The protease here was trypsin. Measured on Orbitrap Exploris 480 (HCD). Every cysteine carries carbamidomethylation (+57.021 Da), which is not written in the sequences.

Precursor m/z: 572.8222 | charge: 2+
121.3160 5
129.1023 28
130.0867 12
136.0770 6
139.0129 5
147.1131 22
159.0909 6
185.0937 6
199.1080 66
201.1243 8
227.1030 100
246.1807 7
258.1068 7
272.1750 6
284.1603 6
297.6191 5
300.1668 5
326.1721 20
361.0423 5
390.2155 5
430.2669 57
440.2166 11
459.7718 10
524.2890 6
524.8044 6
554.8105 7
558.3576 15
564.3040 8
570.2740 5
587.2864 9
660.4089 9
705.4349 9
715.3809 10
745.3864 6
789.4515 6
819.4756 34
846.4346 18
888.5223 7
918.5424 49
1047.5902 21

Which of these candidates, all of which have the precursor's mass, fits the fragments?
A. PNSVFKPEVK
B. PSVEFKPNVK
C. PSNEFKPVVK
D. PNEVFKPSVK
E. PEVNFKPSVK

E
Matched ions (b and y): 4 for A, 6 for B, 5 for C, 10 for D and 15 for E.

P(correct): 0.99
Peaks accounted for: {"147.1131": "y1", "246.1807": "y2", "430.2669": "y4", "558.3576": "y5", "705.4349": "y6", "819.4756": "y7", "918.5424": "y8", "459.7718": "y8++", "1047.5902": "y9", "524.2890": "y9++", "227.1030": "b2", "326.1721": "b3", "440.2166": "b4", "587.2864": "b5", "715.3809": "b6", "129.1023": "y1-H2O", "130.0867": "y1-NH3", "199.1080": "a2", "564.3040": "p-NH3++", "185.0937": "PS internal", "284.1603": "PSV internal", "390.2155": "NFK internal"}